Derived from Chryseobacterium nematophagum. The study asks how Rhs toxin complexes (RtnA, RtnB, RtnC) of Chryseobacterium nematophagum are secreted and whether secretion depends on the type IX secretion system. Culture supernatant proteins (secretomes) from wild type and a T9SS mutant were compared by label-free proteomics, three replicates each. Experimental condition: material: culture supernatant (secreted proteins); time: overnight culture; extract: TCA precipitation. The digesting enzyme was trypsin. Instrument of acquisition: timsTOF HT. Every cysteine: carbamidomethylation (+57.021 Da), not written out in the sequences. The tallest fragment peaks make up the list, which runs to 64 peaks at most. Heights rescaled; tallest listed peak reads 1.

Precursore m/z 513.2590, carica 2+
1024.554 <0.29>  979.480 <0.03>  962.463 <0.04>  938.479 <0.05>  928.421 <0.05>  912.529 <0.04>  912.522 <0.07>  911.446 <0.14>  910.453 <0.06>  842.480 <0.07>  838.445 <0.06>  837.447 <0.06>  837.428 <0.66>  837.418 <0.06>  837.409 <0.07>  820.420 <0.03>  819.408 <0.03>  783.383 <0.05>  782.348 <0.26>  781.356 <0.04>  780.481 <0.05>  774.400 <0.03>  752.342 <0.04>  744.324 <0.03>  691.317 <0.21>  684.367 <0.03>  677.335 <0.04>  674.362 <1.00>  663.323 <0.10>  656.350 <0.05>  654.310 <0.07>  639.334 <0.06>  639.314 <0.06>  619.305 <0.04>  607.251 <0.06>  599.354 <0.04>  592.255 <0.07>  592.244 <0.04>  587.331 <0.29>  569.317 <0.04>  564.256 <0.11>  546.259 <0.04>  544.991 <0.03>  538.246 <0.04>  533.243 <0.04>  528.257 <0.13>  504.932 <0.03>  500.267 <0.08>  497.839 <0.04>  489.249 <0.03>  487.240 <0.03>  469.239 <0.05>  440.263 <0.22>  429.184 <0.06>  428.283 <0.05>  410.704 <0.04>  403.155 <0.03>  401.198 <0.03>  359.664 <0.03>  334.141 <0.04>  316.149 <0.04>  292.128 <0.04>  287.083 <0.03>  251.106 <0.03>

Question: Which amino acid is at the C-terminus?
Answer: K, lysine.

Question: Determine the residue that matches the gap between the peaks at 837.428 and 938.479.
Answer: A gap of 101.051 fits threonine (T), residue mass 101.048.

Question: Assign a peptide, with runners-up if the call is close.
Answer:
1. STYSFGHVK | near certain

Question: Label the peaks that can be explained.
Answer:
440.263 → y4
587.331 → y5
674.362 → y6
837.428 → y7
938.479 → y8
656.350 → y6-H2O
410.704 → y7-NH3++
334.141 → b3-H2O
292.128 → internal-SFG

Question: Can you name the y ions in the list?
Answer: y4, y5, y6, y7 and y8.